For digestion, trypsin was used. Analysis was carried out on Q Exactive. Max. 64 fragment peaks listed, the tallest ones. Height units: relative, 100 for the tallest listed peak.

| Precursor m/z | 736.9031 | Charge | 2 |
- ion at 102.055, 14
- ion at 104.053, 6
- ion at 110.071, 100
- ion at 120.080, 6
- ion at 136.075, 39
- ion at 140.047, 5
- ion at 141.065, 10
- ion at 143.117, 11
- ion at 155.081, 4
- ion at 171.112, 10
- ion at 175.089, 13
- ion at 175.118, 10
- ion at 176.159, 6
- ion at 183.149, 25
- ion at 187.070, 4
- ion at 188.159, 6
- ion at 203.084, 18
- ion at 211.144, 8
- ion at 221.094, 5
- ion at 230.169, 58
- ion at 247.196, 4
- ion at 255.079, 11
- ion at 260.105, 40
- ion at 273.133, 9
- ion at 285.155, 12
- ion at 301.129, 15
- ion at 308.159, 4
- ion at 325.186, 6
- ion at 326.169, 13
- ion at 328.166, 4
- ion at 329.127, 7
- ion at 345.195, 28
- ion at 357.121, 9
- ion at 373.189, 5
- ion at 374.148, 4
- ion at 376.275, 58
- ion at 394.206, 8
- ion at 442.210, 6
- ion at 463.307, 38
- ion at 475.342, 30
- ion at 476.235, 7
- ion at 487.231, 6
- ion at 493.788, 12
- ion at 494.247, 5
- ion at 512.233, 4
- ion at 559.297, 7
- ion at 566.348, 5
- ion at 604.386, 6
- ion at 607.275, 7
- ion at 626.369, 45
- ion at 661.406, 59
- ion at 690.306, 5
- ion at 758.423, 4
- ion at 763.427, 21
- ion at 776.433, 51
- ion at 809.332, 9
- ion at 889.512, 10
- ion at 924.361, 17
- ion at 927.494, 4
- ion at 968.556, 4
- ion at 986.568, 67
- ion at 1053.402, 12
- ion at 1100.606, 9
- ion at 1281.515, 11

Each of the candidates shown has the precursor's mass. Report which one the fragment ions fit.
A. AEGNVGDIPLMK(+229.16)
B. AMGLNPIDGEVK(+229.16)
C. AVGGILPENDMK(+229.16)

B, peptide AMGLNPIDGEVK(+229.16). The number of matched b and y ions is 1 for A, 13 for B and 3 for C.

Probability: 99%
Peak labels: 102.06 -> E immonium | 104.05 -> M immonium | 175.09 -> a2 | 203.08 -> b2 | 230.17 -> whole tag | 260.11 -> b3 | 285.16 -> internal GLN | 325.19 -> internal LNP | 326.17 -> internal PID | 345.20 -> a4 | 373.19 -> b4 | 376.28 -> y1 | 475.34 -> y2 | 487.23 -> b5 | 493.79 -> y7++ | 512.23 -> internal PIDGE | 604.39 -> y3 | 661.41 -> y4 | 758.42 -> y5-H2O | 776.43 -> y5 | 889.51 -> y6 | 968.56 -> y7-H2O | 986.57 -> y7 | 1100.61 -> y8